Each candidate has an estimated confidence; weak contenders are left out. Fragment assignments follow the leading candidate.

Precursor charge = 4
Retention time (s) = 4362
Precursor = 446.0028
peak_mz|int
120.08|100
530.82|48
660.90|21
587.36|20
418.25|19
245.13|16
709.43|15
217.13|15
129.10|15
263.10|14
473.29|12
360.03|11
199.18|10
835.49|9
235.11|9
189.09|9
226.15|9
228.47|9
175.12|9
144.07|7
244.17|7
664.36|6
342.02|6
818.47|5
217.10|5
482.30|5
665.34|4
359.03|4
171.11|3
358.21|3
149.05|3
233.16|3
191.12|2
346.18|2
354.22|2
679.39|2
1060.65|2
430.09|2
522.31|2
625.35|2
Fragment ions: 175.12 y1 +R; 625.35 y4 +FFR; 835.49 y6 +PL; 418.25 y6(2+); 482.30 y7(2+) +K; 1060.65 y8 +P; 530.82 y8(2+); 354.22 y8(3+); 587.36 y9(2+) +L; 660.90 y10(2+) +F; 709.43 y11(2+) +P; 473.29 y11(3+); 263.10 b2 +FD; 818.47 y6-NH3; 522.31 y8-NH3(2+); 235.11 a2; 217.13 internal PF-CO; 226.15 internal PK; 245.13 internal PF; 346.18 internal TPF; 358.21 internal PFL; 120.08 Imm-F
Likeliest peptide: FDTPFLPKPLFFRR
Confidence: 99%
PTMs: none
Formula: C89H129N21O18
Error: -0.2 ppm
Bonds covered: 9 of 13
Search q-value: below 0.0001
Protein's organism: Homo sapiens
Measured neutral mass: 1779.982 Da
Order taken from the database: F1-D2, P9-L10, F11-R13

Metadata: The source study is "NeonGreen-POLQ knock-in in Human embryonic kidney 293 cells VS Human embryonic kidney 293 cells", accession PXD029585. Sample organism: Homo sapiens. Conditions of this sample: strain: HEK-293T; material: nuclear extract; extract: mNeonGreen-Trap immunoprecipitation. Digestion was done with trypsin. Fragmentation was carried out by HCD, with Orbitrap Exploris 480 as the instrument.